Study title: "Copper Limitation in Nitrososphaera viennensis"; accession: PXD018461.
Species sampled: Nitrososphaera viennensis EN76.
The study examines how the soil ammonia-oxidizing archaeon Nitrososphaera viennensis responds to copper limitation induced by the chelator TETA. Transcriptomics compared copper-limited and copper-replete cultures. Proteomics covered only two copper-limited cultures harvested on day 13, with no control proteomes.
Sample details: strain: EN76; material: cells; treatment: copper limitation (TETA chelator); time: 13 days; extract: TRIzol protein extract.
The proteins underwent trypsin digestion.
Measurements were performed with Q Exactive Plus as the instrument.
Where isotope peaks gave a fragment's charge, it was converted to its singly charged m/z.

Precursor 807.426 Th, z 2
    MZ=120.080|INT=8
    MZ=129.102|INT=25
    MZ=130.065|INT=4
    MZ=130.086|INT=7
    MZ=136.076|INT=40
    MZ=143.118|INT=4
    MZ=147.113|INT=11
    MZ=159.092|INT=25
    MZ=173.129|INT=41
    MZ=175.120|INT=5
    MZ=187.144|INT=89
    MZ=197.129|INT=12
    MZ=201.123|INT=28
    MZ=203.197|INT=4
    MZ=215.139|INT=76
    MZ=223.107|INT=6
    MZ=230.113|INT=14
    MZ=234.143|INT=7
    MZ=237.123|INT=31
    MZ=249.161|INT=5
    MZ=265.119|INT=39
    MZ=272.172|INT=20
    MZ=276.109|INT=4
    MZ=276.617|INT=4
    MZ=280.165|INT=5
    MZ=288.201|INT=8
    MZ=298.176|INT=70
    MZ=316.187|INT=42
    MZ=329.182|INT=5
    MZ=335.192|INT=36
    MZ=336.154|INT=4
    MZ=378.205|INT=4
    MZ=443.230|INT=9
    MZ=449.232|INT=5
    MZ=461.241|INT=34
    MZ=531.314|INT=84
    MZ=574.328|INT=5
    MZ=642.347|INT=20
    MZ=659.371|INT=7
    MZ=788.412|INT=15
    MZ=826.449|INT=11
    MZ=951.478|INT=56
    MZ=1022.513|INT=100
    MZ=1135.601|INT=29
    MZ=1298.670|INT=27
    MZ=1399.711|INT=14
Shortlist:
  TLTYIAYEQPVTSK [very strong, 99%]
Modified residues: none
Theoretical neutral mass: 1612.8348 Da
Intensity explained: 86%
Cleavages seen: 11 of 13
Source protein: SMC-Scp complex subunit ScpB (NVIE_006990, A0A060HP20)
Species: Nitrososphaera viennensis
Precursor neutral mass: 1612.837 Da
Residues whose order the peaks leave open: T1-L2, P10-V11
Fragment annotation: 147.113 [y1], 234.143 [y2], 335.192 [y3], 531.314 [y5], 659.371 [y6], 788.412 [y7], 951.478 [y8], 1022.513 [y9], 1135.601 [y10], 1298.670 [y11], 1399.711 [y12], 215.139 [b2], 316.187 [b3], 129.102 [y1-H2O], 130.086 [y1-NH3], 642.347 [y6-NH3], 197.129 [b2-H2O], 298.176 [b3-H2O], 461.241 [b4-H2O], 574.328 [b5-H2O], 187.144 [a2], 173.129 [internal VT-CO], 201.123 [internal VT], 237.123 [internal TY-CO], 265.119 [internal TY], 378.205 [internal LTY], 136.076 [imm(Y)]